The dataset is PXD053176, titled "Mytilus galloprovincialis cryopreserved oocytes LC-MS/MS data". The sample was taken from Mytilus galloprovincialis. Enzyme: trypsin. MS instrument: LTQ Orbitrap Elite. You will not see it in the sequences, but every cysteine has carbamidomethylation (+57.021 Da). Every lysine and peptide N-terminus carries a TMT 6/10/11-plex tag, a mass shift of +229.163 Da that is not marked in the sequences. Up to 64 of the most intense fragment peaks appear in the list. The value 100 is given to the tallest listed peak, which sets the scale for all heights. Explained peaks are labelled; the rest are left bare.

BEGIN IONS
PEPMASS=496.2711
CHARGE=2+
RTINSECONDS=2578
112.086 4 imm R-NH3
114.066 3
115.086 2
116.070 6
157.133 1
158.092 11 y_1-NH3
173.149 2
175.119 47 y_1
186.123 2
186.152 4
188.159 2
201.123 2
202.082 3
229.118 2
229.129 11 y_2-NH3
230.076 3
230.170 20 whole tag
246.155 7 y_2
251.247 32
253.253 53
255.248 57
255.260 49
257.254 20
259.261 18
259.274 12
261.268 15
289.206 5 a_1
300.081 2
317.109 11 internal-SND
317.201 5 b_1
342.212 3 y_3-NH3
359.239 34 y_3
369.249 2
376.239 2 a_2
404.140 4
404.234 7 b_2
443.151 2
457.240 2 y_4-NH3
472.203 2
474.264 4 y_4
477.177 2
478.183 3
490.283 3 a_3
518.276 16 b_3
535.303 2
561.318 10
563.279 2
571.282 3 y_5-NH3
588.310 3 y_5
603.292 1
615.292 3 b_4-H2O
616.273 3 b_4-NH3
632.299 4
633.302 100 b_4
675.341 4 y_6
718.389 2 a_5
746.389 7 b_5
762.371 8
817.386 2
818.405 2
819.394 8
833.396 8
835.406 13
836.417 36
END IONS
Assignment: SSNDIAR (confident)
PTMs: only the fixed ones; Intensity explained: 44%; Backbone bonds with an ion: 6 of 6; Observed mass: 990.528 Da; Order not fixed by the main ion series: none